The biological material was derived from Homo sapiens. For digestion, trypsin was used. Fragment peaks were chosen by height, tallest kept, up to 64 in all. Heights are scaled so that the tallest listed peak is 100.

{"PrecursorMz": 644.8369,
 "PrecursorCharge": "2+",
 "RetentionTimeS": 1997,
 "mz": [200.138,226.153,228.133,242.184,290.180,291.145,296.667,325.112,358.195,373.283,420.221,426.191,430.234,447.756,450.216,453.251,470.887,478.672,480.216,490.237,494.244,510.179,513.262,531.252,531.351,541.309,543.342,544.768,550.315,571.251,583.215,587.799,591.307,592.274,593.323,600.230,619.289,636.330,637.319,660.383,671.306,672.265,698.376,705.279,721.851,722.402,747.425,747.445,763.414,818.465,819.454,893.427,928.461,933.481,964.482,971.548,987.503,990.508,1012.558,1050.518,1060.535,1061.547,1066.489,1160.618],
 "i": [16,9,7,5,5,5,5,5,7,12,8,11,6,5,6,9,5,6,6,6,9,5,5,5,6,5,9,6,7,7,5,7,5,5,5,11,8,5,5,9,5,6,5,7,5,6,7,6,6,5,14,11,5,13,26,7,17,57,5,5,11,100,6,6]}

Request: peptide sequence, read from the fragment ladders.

For the precursor at m/z 644.8369 in charge state 2+, the neutral mass is 1287.659 Da.

y series, C-terminal end first, starting from the mass of water plus a proton (19.018):
y? 373.283: +354.265 = a gap of unknown composition
y? 531.351: +158.068 = maybe A + S, or G + T; order not shown
y? 660.383: +129.032 = E
y? 747.425: +87.042 = S
y? 818.465: +71.040 = A
y? 933.481: +115.016 = D
y? 990.508: +57.027 = G
y? 1061.547: +71.039 = A
y? 1160.618: +99.071 = V
Interval from the last y ion to the full peptide (MH+): 128.05 = A with the terminal +57.02

So far the sequence reads [Carbamidomethyl]-AVAGDASE[gap 158.068][gap 354.265], with masses in place of the unread parts.

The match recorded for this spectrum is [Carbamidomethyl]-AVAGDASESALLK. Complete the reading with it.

158.068: SA, 158.069 by calculation
354.265: LLK, 354.263 by calculation
Peptide mass: 1287.667 Da (calculated).

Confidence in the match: 0.85
Assignments:
200.138 a(2)
228.133 b(2)
242.184 y(2)-H2O
373.283 y(3)
531.351 y(5)
636.330 prec-NH3++
660.383 y(6)
747.425 y(7)
818.465 y(8)
933.481 y(9)
990.508 y(10)
1061.547 y(11)
1160.618 y(12)